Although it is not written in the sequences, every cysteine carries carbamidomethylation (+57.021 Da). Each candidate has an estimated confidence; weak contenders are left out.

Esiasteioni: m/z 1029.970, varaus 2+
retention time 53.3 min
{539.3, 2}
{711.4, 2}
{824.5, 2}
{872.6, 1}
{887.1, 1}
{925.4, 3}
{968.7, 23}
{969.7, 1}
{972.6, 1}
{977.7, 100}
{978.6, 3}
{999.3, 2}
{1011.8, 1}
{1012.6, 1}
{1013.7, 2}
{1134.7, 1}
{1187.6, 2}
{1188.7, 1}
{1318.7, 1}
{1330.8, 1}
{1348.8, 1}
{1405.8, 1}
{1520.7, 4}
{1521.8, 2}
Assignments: 711.4 (y6); 925.4 (y8 +TL); 1187.6 (y10 +DF); 1520.7 (y13 +DSM); 1188.7 (y10 13C); 1521.8 (y13 13C)
Match: DPLNVDSMDFTLYQGDTK (prob. 0.90)
PTMs: none | Elemental formula: C89H135N21O33S | Bonds covered: 4 of 17 | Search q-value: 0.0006 | Organism: Bacillus subtilis | Measured neutral mass: 2057.925 Da | Residues the ladder does not order: D1-V5, D6-M8, D9-F10, T11-L12, Y13-K18

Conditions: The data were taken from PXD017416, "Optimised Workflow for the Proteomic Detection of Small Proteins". The sample material stems from Bacillus subtilis subsp. subtilis str. 168. The sample: strain: 168 trp+; material: cells (intracellular proteins); extract: Lys-C digest; method: LTQ Orbitrap Elite, CID. Fragmentation = CID. Fragments were measured at unit resolution, so match them within 0.5 m/z.